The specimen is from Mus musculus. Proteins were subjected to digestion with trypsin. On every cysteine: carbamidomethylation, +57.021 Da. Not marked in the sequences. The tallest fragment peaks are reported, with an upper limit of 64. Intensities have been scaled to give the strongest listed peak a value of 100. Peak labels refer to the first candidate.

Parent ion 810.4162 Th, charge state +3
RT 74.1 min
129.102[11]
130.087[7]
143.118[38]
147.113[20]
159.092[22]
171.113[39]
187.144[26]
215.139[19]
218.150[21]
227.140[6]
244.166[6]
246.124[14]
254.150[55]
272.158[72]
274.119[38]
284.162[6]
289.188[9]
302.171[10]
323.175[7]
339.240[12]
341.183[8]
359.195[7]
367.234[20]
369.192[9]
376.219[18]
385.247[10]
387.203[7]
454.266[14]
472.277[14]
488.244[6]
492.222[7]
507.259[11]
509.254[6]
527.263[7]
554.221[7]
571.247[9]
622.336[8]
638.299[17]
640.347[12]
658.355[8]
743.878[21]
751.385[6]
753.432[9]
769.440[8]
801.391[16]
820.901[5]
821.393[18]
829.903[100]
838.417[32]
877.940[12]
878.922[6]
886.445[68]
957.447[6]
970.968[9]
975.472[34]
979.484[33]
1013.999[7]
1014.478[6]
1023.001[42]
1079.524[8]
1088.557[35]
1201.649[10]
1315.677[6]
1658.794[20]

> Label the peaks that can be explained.
y1 +K (147.113), y2 +A (218.150), y3 +A (289.188), y4 +S (376.219), y5 +M (507.259), y6 +M (638.299), y7 +I (751.385), y8 +S (838.417), y9 +H (975.472), y9²⁺ (488.244), y10 +L (1088.557), y11 +I (1201.649), y12 +N (1315.677), y14²⁺ +GN (743.878), y15²⁺ +D (801.391), y16 +G (1658.794), y16²⁺ (829.903), y17²⁺ +I (886.445), y18²⁺ +W (979.484), y19²⁺ +S (1023.001), b2 +GL (171.113), b3 +T (272.158), b4 +L (385.247), b5 +S (472.277), b6 +W (658.355), y1-H2O (129.102), y1-NH3 (130.087), y4-NH3 (359.195), y8-NH3 (821.393), y16-H2O²⁺ (820.901), y17-NH3²⁺ (877.940), y18-NH3²⁺ (970.968), y19-H2O²⁺ (1013.999), y19-NH3²⁺ (1014.478), b3-H2O (254.150), b4-H2O (367.234), b5-H2O (454.266), b6-H2O (640.347), b7-H2O (753.432), a2 (143.118), a3 (244.166), internal LT-CO (187.144), internal LT (215.139), internal SW-CO (246.124), internal SW (274.119), internal TLS-H2O (284.162), internal TLS (302.171), internal LSW-H2O (369.192), internal LSW (387.203), imm W (159.092)

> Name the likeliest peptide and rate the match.
GLTLSWIGDGNNILHSIMMSAAK
Match probability: 99%
Not ruled out: n/a

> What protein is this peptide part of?
Ornithine transcarbamylase, mitochondrial (Otc, P11725), residues 188 to 210.

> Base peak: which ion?
That's y16²⁺ at m/z 829.903, in other words the last 16 residues (GDGNNILHSIMMSAAK), charge 2+.

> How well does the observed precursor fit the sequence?
A theoretical m/z of 810.4154 puts the error at +1.0 ppm.